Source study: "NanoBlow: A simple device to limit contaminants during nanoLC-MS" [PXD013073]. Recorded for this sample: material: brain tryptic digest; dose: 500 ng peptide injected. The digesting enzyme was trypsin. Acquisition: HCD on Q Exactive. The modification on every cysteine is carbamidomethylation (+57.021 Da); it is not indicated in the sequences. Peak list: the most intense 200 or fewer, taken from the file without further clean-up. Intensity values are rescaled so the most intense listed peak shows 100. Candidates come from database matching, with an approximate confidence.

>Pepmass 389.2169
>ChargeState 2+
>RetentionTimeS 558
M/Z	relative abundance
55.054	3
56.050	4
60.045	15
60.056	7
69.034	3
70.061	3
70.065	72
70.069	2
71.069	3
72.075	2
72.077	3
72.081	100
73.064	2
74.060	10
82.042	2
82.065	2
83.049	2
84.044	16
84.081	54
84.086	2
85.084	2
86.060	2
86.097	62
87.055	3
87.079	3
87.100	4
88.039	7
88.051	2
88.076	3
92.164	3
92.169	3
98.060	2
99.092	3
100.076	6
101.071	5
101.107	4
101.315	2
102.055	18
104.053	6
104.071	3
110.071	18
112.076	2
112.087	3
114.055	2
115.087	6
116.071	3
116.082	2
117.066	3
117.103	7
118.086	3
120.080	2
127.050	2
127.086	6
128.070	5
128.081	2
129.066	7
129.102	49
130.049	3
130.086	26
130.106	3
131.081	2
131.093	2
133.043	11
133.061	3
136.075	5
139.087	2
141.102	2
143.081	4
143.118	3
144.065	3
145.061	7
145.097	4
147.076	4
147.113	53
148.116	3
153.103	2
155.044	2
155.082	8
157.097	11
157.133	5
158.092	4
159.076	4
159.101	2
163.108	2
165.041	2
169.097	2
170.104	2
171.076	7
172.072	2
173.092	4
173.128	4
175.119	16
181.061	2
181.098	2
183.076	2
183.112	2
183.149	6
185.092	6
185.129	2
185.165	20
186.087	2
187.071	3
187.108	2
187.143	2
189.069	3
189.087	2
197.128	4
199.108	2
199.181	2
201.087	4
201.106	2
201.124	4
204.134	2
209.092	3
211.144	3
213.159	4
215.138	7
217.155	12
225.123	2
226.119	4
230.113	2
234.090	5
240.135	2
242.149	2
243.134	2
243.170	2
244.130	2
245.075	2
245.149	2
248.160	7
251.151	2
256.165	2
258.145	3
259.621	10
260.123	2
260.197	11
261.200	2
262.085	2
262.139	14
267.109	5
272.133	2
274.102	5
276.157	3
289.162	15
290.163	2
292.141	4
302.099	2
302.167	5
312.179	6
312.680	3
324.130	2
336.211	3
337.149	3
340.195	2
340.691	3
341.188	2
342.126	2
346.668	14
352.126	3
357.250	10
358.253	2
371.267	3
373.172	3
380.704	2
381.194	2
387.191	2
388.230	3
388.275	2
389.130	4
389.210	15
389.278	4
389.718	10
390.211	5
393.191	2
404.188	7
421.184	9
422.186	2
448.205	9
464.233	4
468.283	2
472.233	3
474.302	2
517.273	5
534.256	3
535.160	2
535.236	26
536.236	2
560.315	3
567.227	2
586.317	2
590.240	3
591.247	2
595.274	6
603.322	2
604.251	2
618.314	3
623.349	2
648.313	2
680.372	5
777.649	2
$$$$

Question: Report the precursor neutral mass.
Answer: Neutral mass: 776.419 Da; formula: (m/z − 1.00728) × 2.

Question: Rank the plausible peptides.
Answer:
1. PGHEPLK: 95%

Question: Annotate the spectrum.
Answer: P immonium (70.07) | L/I immonium (86.10) | K-NH3 immonium (84.08) | y1 (147.11) | y1-H2O (129.10) | y1-NH3 (130.09) | E immonium (102.06) | H immonium (110.07) | E-H2O immonium (84.04) | y2 (260.20) | y3 (357.25) | b5++ (259.62) | b4 (421.18) | b2 (155.08) | a2 (127.09) | y5++ (312.18) | y6 (680.37) | K immonium (101.11) | L/I immonium M+1 (87.10) | b3 (292.14) | y6++ (340.69) | y1 M+1 (148.12) | y1-H2O M+1 (130.11) | y5++ M+1 (312.68) | P immonium M+1 (71.07) | a4 (393.19) | b5++ M+1 (260.12) | internal-GHE (324.13) | y5 (623.35) | parent-NH3++ (380.70) | y2-NH3 (243.17) | y2 M+1 (261.20) | y3 M+1 (358.25) | y4-H2O (468.28) | K-NH3 immonium M+1 (85.08) | b4 M+1 (422.19)

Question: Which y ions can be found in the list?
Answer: y1, y2, y3, y5 and y6.